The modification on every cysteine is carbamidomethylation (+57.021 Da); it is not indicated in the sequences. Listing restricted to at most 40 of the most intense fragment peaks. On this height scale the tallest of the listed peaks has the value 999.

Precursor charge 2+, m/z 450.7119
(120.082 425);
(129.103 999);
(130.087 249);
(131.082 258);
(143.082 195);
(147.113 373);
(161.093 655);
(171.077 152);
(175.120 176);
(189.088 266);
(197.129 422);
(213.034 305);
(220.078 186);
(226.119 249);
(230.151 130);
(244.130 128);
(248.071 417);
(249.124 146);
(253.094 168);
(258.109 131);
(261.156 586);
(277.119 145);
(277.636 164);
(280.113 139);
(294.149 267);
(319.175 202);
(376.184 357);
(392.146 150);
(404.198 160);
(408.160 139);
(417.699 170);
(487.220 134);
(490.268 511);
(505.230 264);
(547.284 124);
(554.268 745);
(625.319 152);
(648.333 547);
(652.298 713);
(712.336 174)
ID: TSSAPYM(ox)K (98%)
Theoretical neutral mass: 899.4059 Da
Precursor mass error: +3.7 ppm
Backbone bonds with an ion: 4 of 7
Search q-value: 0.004
Fragment annotation:
  129.103 y1-H2O
  130.087 y1-NH3
  147.113 y1
  161.093 a2
  171.077 b2-H2O
  189.088 b2
  230.151 y2-CH4SO
  258.109 b3-H2O
  277.119 y2-NH3
  277.636 y4++
  294.149 y2
  408.160 internal-PYM(ox)
  490.268 y4-CH4SO
  554.268 y4
  648.333 y6-CH4SO
  712.336 y6

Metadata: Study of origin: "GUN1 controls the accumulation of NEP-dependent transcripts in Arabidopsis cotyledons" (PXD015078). Sample from Arabidopsis thaliana. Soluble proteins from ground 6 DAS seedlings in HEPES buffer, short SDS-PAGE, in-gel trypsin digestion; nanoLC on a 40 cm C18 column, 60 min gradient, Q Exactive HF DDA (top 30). Protein digestion was performed with trypsin.